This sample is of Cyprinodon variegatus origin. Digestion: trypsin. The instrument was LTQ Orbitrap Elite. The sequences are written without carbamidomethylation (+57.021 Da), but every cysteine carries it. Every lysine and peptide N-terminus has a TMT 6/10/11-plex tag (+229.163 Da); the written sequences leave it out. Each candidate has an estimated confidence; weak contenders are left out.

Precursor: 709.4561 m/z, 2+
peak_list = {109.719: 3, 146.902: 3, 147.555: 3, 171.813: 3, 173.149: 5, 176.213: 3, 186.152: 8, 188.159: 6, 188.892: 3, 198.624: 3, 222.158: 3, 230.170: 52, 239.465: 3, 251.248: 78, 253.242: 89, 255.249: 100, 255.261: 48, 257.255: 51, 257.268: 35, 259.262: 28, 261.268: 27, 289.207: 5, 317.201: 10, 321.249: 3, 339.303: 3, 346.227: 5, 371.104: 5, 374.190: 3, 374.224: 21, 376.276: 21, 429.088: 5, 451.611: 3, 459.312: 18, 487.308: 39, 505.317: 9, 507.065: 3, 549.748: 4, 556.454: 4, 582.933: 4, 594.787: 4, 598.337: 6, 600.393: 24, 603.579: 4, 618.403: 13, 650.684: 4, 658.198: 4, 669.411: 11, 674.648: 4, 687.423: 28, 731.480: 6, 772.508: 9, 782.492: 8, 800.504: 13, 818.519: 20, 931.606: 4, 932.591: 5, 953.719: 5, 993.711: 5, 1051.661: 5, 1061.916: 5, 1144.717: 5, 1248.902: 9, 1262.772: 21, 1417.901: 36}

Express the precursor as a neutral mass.
Subtract 1.00728 from the m/z and multiply the result by 2: 1416.898 Da.

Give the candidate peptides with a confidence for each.
SGLISLLEK [secure]

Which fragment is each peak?
- cleaved tag, 230.17
- a1, 289.21
- b1, 317.20
- a2, 346.23
- b2, 374.22
- y1, 376.28
- a3, 459.31
- b3, 487.31
- y2, 505.32
- b4, 600.39
- y3, 618.40
- b5-H2O, 669.41
- b5, 687.42
- y4, 731.48
- a6, 772.51
- b6-H2O, 782.49
- b6, 800.50
- y5, 818.52
- y6, 931.61
- parent, 1417.90